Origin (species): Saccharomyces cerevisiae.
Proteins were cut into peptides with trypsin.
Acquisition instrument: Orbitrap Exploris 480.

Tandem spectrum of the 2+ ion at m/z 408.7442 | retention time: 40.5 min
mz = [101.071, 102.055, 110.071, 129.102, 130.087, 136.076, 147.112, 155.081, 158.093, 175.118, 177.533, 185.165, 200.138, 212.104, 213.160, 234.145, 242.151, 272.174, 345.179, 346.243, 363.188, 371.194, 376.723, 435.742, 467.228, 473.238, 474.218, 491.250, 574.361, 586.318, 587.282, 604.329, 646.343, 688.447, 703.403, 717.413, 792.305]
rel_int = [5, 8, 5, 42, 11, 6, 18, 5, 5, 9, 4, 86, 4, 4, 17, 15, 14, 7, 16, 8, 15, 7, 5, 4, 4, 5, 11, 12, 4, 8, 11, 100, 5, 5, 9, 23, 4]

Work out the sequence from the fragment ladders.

The 2+ precursor at m/z 408.7442 corresponds to a neutral mass of 815.474 Da.

The y series goes from the C-terminus, and its starting value is water plus a proton (19.018):
y1 147.112: +128.094 = K
y2 234.145: +87.033 = S
y3 363.188: +129.043 = E
y4 491.250: +128.062 = Q
y5 604.329: +113.079 = L/I
y6 717.413: +113.084 = L/I
What remains between the final y ion and the whole peptide (MH+)? 99.07 = V

The peptide matched here is VILQESK; its mass is calculated as 815.475 Da. The masses do not tell L from I, so that choice is not read from the ladders.

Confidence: 99%
Identified fragments:
604.329: y5
185.165: a2
129.102: y1-H2O
717.413: y6
147.112: y1
213.160: b2
345.179: y3-H2O
234.145: y2
363.188: y3
242.151: internal LQ
491.250: y4
130.087: y1-NH3
474.218: y4-NH3
102.055: imm. E
586.318: y5-H2O
371.194: internal LQE
473.238: y4-H2O
101.071: imm. Q